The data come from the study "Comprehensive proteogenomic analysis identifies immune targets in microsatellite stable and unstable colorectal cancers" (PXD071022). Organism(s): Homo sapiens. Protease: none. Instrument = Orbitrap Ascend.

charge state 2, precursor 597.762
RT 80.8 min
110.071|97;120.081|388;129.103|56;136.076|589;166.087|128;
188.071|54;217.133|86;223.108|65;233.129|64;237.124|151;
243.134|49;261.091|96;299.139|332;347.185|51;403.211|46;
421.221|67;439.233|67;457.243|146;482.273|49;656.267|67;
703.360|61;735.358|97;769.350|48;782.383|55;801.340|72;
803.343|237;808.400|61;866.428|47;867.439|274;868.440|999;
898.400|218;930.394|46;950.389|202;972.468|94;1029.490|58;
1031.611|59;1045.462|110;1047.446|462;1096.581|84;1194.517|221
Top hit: FPYEEHLEM - 99%
Theoretical neutral mass: 1193.5063 Da
Matched intensity: 47%
Bond coverage: 4 of 8
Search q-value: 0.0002
Protein match: Protein-lysine N-methyltransferase EEF2KMT (EEF2KMT, Q96G04)
Residues: 315-323
Species: Homo sapiens
Observed mass: 1193.509 Da
Fragment ions: immonium H = 110.071; immonium F = 120.081; immonium Y = 136.076; a2 = 217.133; internal LE = 243.134; y2-H2O = 261.091; internal PYEEH = 656.267; internal PYEEHL = 769.350; b6 = 803.343; b7-H2O = 898.400; y7 = 950.389; b8 = 1045.462; y8 = 1047.446; p = 1194.517